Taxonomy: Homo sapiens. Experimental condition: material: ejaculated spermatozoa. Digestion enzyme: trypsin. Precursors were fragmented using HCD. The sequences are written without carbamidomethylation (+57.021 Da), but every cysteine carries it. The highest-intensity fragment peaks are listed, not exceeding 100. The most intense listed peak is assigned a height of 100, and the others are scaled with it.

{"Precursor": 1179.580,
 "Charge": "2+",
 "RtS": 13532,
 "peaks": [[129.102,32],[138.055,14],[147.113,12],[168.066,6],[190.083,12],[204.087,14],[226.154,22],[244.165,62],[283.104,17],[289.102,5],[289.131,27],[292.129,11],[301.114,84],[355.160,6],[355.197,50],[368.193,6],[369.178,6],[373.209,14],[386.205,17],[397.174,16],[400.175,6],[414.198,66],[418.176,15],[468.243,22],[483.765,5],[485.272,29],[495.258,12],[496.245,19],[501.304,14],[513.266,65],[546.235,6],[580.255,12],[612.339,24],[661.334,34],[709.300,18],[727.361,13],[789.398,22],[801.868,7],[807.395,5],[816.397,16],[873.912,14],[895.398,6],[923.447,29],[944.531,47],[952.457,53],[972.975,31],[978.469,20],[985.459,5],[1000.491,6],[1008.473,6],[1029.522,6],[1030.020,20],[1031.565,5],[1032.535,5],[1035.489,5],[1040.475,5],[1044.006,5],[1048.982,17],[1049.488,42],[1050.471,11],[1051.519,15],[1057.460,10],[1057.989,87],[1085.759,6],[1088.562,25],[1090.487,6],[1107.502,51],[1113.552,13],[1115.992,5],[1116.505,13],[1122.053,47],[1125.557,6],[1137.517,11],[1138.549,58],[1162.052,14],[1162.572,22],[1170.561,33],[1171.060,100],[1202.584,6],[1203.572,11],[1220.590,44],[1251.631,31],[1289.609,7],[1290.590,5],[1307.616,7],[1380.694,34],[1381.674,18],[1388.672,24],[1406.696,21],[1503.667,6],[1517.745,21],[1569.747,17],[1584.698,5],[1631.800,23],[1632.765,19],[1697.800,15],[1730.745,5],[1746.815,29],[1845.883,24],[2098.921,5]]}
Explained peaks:
147.113	y1
244.165	y2
373.209	y3
501.304	y4
661.334	y5
789.398	y6
952.457	y7
1051.519	y8
1138.549	y9
1251.631	y10
1380.694	y11
1517.745	y12
1631.800	y13
816.397	y13 2+
1746.815	y14
873.912	y14 2+
1845.883	y15
923.447	y15 2+
972.975	y16 2+
1029.522	y17 2+
1122.053	y19 2+
301.114	b3
414.198	b4
513.266	b5
612.339	b6
727.361	b7
978.469	b9
1107.502	b10
1220.590	b11
1307.616	b12
1406.696	b13
1569.747	b14
1697.800	b15
1057.989	b18 2+
129.102	y1-H2O
226.154	y2-H2O
355.197	y3-H2O
807.395	y13-H2O 2+
1113.552	y19-NH3 2+
283.104	b3-H2O
397.174	b4-NH3
495.258	b5-H2O
496.245	b5-NH3
1090.487	b10-NH3
1202.584	b11-H2O
1203.572	b11-NH3
1289.609	b12-H2O
1290.590	b12-NH3
1388.672	b13-H2O
1048.982	b18-H2O 2+
1049.488	b18-NH3 2+
386.205	a4
485.272	a5
1170.561	precursor-H2O 2+
1171.060	precursor-NH3 2+
289.131	CK internal
292.129	YQ internal
418.176	CKE internal
546.235	QCKE internal
580.255	YQCK internal
Interpretation: N(+0.98)GQLVVDNHEISVYQCKEPK 0.90
Formula: C101H160N28O35S
Calculated mass: 2357.1322 Da
Matched intensity: 80%
Bond coverage: 18 of 19
Source protein: Glyceraldehyde-3-phosphate dehydrogenase, testis-specific (GAPDHS, O14556)
Position in protein: 135-154
Species: Homo sapiens
Neutral mass: 2357.145 Da
Order not fixed by the main ion series: G2-Q3